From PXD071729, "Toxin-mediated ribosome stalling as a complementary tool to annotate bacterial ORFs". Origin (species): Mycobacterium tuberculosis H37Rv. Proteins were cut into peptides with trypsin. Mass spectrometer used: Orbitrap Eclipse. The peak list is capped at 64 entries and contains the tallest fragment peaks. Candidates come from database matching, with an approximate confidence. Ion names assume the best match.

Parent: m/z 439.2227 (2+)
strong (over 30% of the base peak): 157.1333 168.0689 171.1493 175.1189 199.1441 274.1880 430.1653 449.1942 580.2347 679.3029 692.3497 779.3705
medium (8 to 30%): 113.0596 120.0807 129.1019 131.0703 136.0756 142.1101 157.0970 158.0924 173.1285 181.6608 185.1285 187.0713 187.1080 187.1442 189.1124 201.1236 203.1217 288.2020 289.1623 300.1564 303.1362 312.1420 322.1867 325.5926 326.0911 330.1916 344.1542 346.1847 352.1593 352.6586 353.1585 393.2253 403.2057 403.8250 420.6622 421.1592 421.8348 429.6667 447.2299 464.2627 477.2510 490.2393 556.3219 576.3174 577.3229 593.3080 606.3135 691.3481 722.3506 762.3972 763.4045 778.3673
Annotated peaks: y1 (175.12); y4 (449.19); y5 (580.23); y6 (679.30); y7 (778.37); b2 (199.14); y1-NH3 (158.09); a2 (171.15)
Ranked matches:
* VVVMGC[Carbamidomethyl]GR [0.99]
PTMs: carbamidomethylation on C6 | Calculated monoisotopic mass: 876.4310 Da | Error: -0.1 ppm | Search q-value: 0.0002 | Source protein: Trk system potassium uptake protein TrkA (ceoB, I6XF25) | Protein positions: 3-10 | Observed mass: 876.431 Da
Likely interfering peptide: VGEEAAFR (2+, m/z 439.72): b2 (157.10); y2 (322.19); y3 (393.23); y4 (464.26); y5 (593.31); y6 (722.35); y7 (779.37)